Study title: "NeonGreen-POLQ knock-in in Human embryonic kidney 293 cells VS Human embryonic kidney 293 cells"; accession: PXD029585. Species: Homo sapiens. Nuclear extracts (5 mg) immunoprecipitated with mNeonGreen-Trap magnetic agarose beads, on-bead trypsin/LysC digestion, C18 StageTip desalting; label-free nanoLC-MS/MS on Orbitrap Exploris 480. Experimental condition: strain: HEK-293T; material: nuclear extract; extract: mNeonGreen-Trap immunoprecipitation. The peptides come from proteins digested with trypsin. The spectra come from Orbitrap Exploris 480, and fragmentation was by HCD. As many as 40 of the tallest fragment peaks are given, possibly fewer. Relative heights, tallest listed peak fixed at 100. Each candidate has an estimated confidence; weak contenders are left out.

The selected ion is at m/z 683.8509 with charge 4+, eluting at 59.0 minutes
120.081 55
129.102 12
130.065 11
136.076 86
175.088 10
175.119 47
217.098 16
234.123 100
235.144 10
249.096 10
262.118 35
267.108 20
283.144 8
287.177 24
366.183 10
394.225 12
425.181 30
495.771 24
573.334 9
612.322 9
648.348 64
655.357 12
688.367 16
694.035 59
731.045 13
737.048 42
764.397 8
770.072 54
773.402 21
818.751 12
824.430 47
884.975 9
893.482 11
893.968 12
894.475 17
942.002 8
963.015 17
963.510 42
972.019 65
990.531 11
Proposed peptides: {"NFYVEHPEVARLTPYEVDELRR": 0.90}
Modifications: none | Monoisotopic mass: 2731.3718 Da | Mass error: +1.0 ppm | Share of listed intensity explained: 76% | Bonds covered: 9 of 21 | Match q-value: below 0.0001 | Protein's organism: Homo sapiens | Observed mass: 2731.374 Da | Order not shown by the fragments: N1-F2, P7-E16, E19-R21
Ion assignments: 234.12 is a2 | 136.08 is imm Y | 972.02 is y16^2 | 648.35 is y16^3 | 694.04 is y17^3 | 120.08 is imm F | 770.07 is y19^3 | 175.12 is y1 | 824.43 is y20^3 | 737.05 is y18^3 | 963.51 is y16-NH3^2 | 262.12 is b2 | 425.18 is b3 | 287.18 is y4^2 | 267.11 is int(EH) | 963.02 is y16-H2O^2 | 688.37 is y5 | 394.23 is y6^2 | 249.10 is int(EH-H2O)